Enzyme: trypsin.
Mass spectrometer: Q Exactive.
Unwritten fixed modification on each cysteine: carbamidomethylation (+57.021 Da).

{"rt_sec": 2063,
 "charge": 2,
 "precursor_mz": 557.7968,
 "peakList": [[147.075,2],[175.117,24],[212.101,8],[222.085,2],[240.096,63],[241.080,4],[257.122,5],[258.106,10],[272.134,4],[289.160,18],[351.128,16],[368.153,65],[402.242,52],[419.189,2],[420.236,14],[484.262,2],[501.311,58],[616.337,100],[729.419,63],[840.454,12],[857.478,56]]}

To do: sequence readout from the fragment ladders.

For the precursor at m/z 557.7968 in charge state 2+, the neutral mass is 1113.579 Da.

y series, read from the C-terminus, starting from water plus a proton (19.018):
y1 175.117: +156.099 = R
y2 289.160: +114.043 = N
y3 402.242: +113.082 = L/I
y4 501.311: +99.069 = V
y5 616.337: +115.026 = D
y6 729.419: +113.082 = L/I
y7 857.478: +128.059 = Q
Remaining mass between the last y ion and MH+: 257.11 = a gap, perhaps A + W, or E + Q

These steps get as far as (257.11 Da)QLDVLNR, leaving the gaps open. L = Leu or Ile.

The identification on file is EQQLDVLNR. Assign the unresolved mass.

257.11 = EQ (calculated 257.101)
The whole peptide comes to 1113.578 Da, against 1113.579 measured.

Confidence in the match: 0.99
Peak annotations: 175.117 y1 | 240.096 b2-H2O | 241.080 b2-NH3 | 257.122 int QQ | 258.106 b2 | 272.134 y2-NH3 | 289.160 y2 | 368.153 b3-H2O | 402.242 y3 | 420.236 y7-H2O 2+ | 484.262 y8-H2O 2+ | 501.311 y4 | 616.337 y5 | 729.419 y6 | 840.454 y7-NH3 | 857.478 y7